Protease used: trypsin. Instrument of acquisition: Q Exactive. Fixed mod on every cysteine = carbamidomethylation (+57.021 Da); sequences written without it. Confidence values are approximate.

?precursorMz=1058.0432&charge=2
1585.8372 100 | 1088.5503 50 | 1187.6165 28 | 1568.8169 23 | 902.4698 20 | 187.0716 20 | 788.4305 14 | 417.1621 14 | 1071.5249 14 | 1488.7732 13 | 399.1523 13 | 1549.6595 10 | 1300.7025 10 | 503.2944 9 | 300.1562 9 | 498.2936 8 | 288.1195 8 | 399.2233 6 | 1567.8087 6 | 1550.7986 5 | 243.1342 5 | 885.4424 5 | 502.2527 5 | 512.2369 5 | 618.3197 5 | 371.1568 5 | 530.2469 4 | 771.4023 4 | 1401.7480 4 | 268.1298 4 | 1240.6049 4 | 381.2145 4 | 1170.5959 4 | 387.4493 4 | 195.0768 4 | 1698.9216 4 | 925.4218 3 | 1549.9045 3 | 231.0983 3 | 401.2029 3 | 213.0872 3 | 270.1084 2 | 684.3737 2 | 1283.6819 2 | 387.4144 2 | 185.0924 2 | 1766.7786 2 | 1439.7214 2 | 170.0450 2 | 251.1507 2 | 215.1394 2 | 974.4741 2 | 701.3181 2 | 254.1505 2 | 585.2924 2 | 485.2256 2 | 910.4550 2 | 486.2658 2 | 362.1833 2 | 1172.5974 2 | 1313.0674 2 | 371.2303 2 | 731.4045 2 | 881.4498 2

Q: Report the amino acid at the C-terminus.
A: Residue: lysine (K).

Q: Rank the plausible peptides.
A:
1) ETGELPSTLVWNGLDNNKK, secure

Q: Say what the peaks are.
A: {"503.2944": "y4", "618.3197": "y5", "731.4045": "y6", "788.4305": "y7", "902.4698": "y8", "1088.5503": "y9", "1187.6165": "y10", "1300.7025": "y11", "1401.7480": "y12", "1488.7732": "y13", "1585.8372": "y14", "1698.9216": "y15", "231.0983": "b2", "288.1195": "b3", "417.1621": "b4", "530.2469": "b5", "486.2658": "y4-NH3", "771.4023": "y7-NH3", "885.4424": "y8-NH3", "1071.5249": "y9-NH3", "1170.5959": "y10-NH3", "1283.6819": "y11-NH3", "1568.8169": "y14-NH3", "213.0872": "b2-H2O", "270.1084": "b3-H2O", "399.1523": "b4-H2O", "512.2369": "b5-H2O", "910.4550": "b9-H2O", "502.2527": "a5", "185.0924": "int PS", "187.0716": "int GE", "215.1394": "int TL", "243.1342": "int EL", "300.1562": "int GEL", "399.2233": "int LPST", "401.2029": "int TGEL", "498.2936": "int PSTLV", "684.3737": "int PSTLVW"}

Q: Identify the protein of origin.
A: OmpA family protein (FUT82_09680, A0AAE6ITW8, Treponema phagedenis), residues 1055 to 1073; the same sequence is also encoded elsewhere (other genes: 1).

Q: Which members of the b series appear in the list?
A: b2, b3, b4 and b5.

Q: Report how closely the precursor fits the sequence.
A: Theory gives m/z 1058.0395; the error is then +3.5 ppm.

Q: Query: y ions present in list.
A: y4, y5, y6, y7, y8, y9, y10, y11, y12, y13, y14 and y15.